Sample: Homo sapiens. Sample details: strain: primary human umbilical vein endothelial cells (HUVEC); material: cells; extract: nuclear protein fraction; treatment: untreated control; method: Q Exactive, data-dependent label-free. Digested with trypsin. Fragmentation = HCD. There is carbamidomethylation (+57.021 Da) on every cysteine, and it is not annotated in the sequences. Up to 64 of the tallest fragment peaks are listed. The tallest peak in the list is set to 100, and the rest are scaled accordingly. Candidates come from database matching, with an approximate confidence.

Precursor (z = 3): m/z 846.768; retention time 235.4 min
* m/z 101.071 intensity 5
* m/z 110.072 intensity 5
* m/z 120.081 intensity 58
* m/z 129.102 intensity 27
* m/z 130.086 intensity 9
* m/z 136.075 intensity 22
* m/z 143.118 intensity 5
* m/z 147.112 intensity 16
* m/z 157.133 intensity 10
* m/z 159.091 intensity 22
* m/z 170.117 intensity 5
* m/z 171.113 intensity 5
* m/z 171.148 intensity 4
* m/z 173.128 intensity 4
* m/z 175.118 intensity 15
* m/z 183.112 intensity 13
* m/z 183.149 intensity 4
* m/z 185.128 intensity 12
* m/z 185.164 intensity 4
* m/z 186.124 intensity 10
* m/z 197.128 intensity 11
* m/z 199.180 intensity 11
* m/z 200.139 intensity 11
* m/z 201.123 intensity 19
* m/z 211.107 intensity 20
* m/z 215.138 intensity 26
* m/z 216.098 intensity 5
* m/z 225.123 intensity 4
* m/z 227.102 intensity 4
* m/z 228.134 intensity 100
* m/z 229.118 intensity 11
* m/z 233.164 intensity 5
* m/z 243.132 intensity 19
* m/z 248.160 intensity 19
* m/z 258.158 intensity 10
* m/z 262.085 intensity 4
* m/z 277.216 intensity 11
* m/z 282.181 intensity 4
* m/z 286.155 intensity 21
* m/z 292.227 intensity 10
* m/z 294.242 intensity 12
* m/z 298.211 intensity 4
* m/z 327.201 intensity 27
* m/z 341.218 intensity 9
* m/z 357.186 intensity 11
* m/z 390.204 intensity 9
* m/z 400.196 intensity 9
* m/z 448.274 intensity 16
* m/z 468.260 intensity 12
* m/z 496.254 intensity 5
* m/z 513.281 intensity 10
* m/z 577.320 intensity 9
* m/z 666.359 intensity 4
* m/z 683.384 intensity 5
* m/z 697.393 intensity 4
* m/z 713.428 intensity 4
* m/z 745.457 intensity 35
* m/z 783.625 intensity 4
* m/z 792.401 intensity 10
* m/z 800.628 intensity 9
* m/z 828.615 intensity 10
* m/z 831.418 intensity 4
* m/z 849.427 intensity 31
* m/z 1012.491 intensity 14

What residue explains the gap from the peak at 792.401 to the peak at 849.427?
It works out to 57.026, which fits glycine (G) (residue mass 57.021).

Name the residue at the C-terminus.
Lysine, written K.

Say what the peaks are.
147.112 y1 +K, 248.160 y2 +T, 448.274 y4 +SL, 577.320 y5 +E, 792.401 y7 +SQ, 849.427 y8 +G, 1012.491 y9 +Y, 228.134 b2 +LN, 327.201 b3 +V, 513.281 b4 +W, 683.384 b6 +VA, 129.102 y1-H2O, 130.086 y1-NH3, 831.418 y8-H2O, 211.107 b2-NH3, 496.254 b4-NH3, 666.359 b6-NH3, 200.139 a2, 143.118 internal VA-CO, 157.133 internal AL-CO, 171.113 internal VA, 173.128 internal SL-CO, 183.112 internal SL-H2O, 185.128 internal AL, 197.128 internal LT-H2O, 201.123 internal SL, 215.138 internal LT, 216.098 internal SQ, 225.123 internal LE-H2O, 243.132 internal LE, 258.158 internal VW-CO, 262.085 internal NM(ox), 286.155 internal VW, 298.211 internal ALL, 341.218 internal LLN, 400.196 internal NVW, 101.071 imm(Q), 136.075 imm(Y), 159.091 imm(W)

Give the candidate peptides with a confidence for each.
1. LNVWVALLNLENM(ox)YGSQESLTK - secure

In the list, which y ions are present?
y1, y2, y4, y5, y7, y8 and y9.